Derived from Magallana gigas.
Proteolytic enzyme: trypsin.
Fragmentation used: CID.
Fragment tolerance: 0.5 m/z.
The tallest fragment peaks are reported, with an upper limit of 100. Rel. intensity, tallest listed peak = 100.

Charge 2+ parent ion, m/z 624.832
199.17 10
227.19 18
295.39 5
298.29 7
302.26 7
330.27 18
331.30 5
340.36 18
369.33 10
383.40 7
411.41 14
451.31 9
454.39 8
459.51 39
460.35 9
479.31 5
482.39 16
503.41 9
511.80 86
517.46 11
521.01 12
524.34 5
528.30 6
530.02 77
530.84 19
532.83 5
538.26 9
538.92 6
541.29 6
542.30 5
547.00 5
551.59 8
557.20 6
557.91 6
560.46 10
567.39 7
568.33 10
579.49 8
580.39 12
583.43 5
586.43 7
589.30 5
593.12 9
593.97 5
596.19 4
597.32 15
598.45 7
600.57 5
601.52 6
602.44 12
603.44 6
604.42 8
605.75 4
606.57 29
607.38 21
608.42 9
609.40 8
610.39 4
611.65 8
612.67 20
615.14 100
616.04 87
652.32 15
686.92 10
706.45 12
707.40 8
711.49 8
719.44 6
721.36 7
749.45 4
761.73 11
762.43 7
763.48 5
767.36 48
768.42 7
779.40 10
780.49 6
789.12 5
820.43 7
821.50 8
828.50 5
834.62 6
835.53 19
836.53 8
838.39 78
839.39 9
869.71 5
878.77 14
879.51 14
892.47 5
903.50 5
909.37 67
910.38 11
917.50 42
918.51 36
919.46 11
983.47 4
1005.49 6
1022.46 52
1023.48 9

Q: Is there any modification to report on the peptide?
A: Modifications to report: none.

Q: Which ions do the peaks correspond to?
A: y3 at 451.31; y4 at 538.26; y5 at 652.32; y6 at 767.36; y7 at 838.39; y8 at 909.37; y9 at 1022.46; y9^2+ at 511.80; y10^2+ at 568.33; b2 at 227.19; b3 at 340.36; b4 at 411.41; b5 at 482.39; b6 at 597.32; b7 at 711.49; y7-H2O at 820.43; y8-NH3 at 892.47; y9-NH3 at 1005.49; a2 at 199.17; a4 at 383.40; a5 at 454.39; b6 13C at 598.45; y6 13C at 768.42; y7 13C at 839.39; y8 13C at 910.38; y9 13C at 1023.48

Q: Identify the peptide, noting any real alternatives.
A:
1) LLLAADNSFER (confident, 99%)

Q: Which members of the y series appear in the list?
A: y3, y4, y5, y6, y7, y8, y9 and y10.